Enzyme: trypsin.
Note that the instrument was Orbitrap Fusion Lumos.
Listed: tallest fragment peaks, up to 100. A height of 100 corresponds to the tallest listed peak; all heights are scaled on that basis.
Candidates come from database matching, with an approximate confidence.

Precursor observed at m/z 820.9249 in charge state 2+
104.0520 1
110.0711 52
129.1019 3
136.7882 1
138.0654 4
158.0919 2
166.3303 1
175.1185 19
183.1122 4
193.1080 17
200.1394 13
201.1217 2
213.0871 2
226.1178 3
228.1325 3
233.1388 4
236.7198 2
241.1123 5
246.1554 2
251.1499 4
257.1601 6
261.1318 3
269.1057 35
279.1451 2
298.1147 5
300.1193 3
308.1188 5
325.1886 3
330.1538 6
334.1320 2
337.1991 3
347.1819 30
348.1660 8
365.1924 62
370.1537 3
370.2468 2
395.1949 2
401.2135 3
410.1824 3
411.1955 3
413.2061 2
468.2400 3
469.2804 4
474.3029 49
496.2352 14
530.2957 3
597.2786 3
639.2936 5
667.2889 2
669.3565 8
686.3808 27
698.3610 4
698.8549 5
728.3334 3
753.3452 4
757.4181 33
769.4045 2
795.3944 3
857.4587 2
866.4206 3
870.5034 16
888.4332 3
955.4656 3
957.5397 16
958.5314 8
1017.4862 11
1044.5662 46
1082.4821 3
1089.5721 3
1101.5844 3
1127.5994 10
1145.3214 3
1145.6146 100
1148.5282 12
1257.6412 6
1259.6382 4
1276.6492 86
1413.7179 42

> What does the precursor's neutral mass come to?
Result 1639.835 Da; calc: (m/z − 1.00728) × 2.

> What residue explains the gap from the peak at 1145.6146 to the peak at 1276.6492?
The match is methionine (M): gap 131.0346, residue mass 131.0405.

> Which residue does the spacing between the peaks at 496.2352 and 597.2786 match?
They sit 101.0434 apart, and that matches threonine (T) (residue mass 101.0477).

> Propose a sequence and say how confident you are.
NLHMTSSLAPDSLVR
Posterior probability: 99%

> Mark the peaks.
175.12 [y1], 474.30 [y4], 686.38 [y6], 757.42 [y7], 870.50 [y8], 957.54 [y9], 1044.57 [y10], 1145.61 [y11], 1276.65 [y12], 1413.72 [y13], 228.13 [b2], 365.19 [b3], 496.24 [b4], 597.28 [b5], 955.47 [b9], 158.09 [y1-NH3], 257.16 [y2-NH3], 370.25 [y3-NH3], 669.36 [y6-NH3], 1127.60 [y11-H2O], 1259.64 [y12-NH3], 698.36 [y13-H2O^2], 347.18 [b3-H2O], 348.17 [b3-NH3], 667.29 [b6-NH3], 866.42 [b8-H2O], 200.14 [a2], 337.20 [a3], 468.24 [a4], 183.11 [int SL-H2O], 201.12 [int SL], 213.09 [int PD], 241.11 [int HM-CO], 251.15 [int LH], 269.11 [int HM], 300.12 [int PDS], 370.15 [int HMT], 104.05 [imm. M], 110.07 [imm. H]

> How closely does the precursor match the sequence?
We calculate m/z 820.9249, so the error is 0.0 ppm.